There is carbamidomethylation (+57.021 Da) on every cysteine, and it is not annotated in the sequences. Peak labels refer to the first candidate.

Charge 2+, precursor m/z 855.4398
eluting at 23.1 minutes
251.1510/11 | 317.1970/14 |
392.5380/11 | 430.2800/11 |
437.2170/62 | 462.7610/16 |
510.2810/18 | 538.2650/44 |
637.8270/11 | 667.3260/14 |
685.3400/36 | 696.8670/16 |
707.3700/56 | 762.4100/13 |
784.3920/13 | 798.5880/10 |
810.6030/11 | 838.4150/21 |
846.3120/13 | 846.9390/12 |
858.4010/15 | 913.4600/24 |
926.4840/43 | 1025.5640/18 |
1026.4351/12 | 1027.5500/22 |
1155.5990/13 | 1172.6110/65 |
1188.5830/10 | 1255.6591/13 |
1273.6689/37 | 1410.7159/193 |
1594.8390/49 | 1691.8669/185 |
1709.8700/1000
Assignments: {"317.1970": "y3 +AAR", "430.2800": "y4 +L", "926.4840": "y9", "1025.5640": "y10 +V", "1172.6110": "y11 +F", "1273.6689": "y12 +T", "1410.7159": "y13 +H", "762.4100": "y14++ +I", "1594.8390": "y15 +A", "437.2170": "b4", "538.2650": "b5 +T", "685.3400": "b6 +F", "784.3920": "b7 +V", "1155.5990": "y11-NH3", "1255.6591": "y12-H2O", "696.8670": "y13-H2O++", "667.3260": "b6-H2O", "846.9390": "precursor-NH3++", "1709.8700": "precursor"}
Top candidate: N(+0.98)AIHTFVQSGSHLAAR
Assignment confidence: 0.98
Elemental formula: C74H116N24O23
Calculated monoisotopic mass: 1708.8645 Da
Bonds covered: 9 of 15
From protein: Catalase (CAT, P04040)
Measured neutral mass: 1708.865 Da
Order not shown by the fragments: Q8-H12, A14-R16

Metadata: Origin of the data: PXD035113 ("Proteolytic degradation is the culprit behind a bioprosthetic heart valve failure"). Organism of origin: Homo sapiens. Peptides were generated by digestion with trypsin. The mass spectrometer used for acquisition was maXis.